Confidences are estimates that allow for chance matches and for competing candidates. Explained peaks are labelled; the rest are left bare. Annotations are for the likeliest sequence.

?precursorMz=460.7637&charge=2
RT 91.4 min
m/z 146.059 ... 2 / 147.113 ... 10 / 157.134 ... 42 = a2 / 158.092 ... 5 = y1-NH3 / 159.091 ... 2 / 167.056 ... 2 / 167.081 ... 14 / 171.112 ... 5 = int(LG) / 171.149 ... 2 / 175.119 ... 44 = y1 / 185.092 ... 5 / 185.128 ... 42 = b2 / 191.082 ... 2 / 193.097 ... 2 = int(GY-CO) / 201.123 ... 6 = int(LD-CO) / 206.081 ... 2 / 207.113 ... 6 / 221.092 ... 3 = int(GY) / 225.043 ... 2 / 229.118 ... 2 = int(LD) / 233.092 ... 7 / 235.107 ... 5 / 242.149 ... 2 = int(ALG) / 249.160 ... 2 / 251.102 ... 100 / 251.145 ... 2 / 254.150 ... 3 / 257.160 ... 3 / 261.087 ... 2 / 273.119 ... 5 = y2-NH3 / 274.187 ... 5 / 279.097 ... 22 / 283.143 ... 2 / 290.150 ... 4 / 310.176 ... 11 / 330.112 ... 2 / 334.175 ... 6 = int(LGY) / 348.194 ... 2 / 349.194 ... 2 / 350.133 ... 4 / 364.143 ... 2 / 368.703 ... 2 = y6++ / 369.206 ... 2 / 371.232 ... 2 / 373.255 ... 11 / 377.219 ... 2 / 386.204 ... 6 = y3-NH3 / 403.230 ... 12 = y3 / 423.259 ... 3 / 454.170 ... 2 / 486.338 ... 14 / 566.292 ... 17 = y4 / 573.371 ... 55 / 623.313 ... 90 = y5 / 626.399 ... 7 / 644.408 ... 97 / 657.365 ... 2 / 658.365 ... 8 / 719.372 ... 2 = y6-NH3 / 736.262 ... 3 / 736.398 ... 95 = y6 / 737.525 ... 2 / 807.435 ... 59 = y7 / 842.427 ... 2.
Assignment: IALGYLDR (99%)
Modified residues: none | Elemental formula: C42H69N11O12 | Calculated monoisotopic mass: 919.5127 Da | Explained intensity: 50% | Backbone bonds with an ion: 6 of 7 | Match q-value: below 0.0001 | Source protein: Outer membrane lipoprotein BamD-like domain-containing protein (B9G79_00120, A0A1Z3N3P2) | Residues: 38-45 | Taxon: Bdellovibrio bacteriovorus

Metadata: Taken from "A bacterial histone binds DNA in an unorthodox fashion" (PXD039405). Sample details: organism: Bdellovibrio bacteriovorus; material: cells; extract: whole cell extract; method: Q Exactive, HCD, 120 min gradient. enzyme=trypsin. Which fragmentation method? HCD.